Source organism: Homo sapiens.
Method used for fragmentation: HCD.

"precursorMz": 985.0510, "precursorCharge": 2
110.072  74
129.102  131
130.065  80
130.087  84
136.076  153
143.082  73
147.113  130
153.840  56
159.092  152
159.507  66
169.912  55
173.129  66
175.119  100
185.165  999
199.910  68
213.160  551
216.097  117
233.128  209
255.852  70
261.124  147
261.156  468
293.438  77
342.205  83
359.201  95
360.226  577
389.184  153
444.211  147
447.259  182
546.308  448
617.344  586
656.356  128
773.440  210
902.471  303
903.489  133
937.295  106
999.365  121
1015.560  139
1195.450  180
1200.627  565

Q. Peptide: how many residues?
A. The peptide is 18 residues long.

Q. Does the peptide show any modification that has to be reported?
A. The answer is no.

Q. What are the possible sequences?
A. LVSQLDLGQLEGVAWVNK
Posterior probability: 0.90
Next best: nothing close

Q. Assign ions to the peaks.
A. 129.10 -> y1-H2O+; 130.09 -> y1-NH3+; 147.11 -> y1+; 159.09 -> Imm-W; 185.17 -> a2+; 213.16 -> b2+; 216.10 -> internal-SQ; 261.16 -> y2+; 342.21 -> internal-LDL; 360.23 -> y3+; 444.21 -> internal-SQLD; 546.31 -> y4+; 617.34 -> y5+; 656.36 -> b6+; 773.44 -> y7+; 902.47 -> y8+; 1015.56 -> y9+; 1200.63 -> y11+

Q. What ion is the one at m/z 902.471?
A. The signal at m/z 902.471 is annotated y8+: the last 8 residues (EGVAWVNK), charge 1+.

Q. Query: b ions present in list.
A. b2 and b6.

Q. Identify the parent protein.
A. Interferon regulatory factor 3 (IRF3, Q14653), residues 12 to 29.